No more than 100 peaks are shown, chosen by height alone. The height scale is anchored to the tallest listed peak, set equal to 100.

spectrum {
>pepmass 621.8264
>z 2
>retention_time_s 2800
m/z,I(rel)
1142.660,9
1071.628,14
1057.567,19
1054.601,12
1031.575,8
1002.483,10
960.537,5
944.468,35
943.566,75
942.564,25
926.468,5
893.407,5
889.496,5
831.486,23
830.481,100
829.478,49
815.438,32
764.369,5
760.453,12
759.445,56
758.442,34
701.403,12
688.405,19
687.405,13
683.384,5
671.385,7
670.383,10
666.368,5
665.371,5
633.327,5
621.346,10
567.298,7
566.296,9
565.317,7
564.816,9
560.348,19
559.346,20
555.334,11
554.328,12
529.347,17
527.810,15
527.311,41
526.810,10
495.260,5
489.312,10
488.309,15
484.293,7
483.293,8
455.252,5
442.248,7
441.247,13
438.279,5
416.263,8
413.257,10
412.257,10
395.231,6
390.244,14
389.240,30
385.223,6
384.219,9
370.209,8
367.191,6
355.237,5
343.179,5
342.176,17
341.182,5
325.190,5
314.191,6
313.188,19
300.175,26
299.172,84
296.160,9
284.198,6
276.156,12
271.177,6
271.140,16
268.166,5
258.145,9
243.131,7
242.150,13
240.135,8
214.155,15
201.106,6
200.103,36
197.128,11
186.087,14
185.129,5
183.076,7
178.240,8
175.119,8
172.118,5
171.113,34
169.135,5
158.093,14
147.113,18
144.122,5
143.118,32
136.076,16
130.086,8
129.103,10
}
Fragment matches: y1+ at 175.119, y4+ at 416.263, y5+ at 529.347, y8+ at 815.438, y10+ at 1057.567, b2+ at 186.087, b3+ at 299.172, y7-H2O+ at 683.384, y9-H2O+ at 926.468, a2+ at 158.093, a3+ at 271.177, b3+ iso1 at 300.175
Peptide candidates:
1) NALENGDIGLAR [99%]
Modified residues: none
Formula: C51H87N17O19
Error: +1.5 ppm
Cleavages seen: 6 of 11
Order taken from the database: N1-A2, N5-D7, G9-A11
Probably mixed in: VAQLAAQAVLEK/2 at m/z 620.87, with y1+ at 147.113, b2+ at 171.113, y2+ at 276.156, y3+ at 389.240, b4+ at 412.257, b5+ at 483.293, y4+ at 488.309, b6+ at 554.328, y5+ at 559.346, y6+ at 687.405, y7+ at 758.442, y8+ at 829.478, y9+ at 942.564

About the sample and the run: Taxon: Moorella thermoacetica ATCC 39073. Experimental condition: strain: ATCC 39073. The enzyme used for digestion was trypsin. Precursors were fragmented using HCD; instrument: Orbitrap Fusion Lumos.